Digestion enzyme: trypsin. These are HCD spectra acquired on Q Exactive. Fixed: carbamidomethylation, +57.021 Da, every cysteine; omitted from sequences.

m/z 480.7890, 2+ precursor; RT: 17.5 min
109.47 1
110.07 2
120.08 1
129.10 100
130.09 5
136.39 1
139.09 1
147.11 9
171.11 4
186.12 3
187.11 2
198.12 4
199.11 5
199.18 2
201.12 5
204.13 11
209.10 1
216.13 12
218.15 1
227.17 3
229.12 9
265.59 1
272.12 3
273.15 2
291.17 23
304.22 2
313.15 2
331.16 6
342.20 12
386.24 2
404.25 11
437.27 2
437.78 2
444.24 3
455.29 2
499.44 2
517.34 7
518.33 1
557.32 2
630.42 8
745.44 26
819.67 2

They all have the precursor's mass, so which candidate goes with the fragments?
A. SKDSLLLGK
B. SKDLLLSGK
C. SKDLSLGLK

Which one? B, SKDLLLSGK. The b and y ions that match come to 7 for A, 12 for B and 8 for C.

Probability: 99%
Fragment assignments: 129.10 -> y1-H2O+ | 745.44 -> y7+ | 291.17 -> y3+ | 216.13 -> b2+ | 342.20 -> int. DLL | 404.25 -> y4+ | 204.13 -> y2+ | 147.11 -> y1+ | 229.12 -> int. DL | 630.42 -> y6+ | 517.34 -> y5+ | 331.16 -> b3+ | 199.11 -> b2-NH3+ | 201.12 -> int. LS | 130.09 -> y1-NH3+ | 198.12 -> b2-H2O+ | 186.12 -> y2-H2O+ | 227.17 -> int. LL | 444.24 -> b4+ | 313.15 -> b3-H2O+ | 273.15 -> y3-H2O+ | 199.18 -> int. LL-CO | 557.32 -> b5+ | 455.29 -> int. DLLL | 437.78 -> y8++ isotope | 437.27 -> y8++ | 386.24 -> y4-H2O+ | 187.11 -> y2-NH3+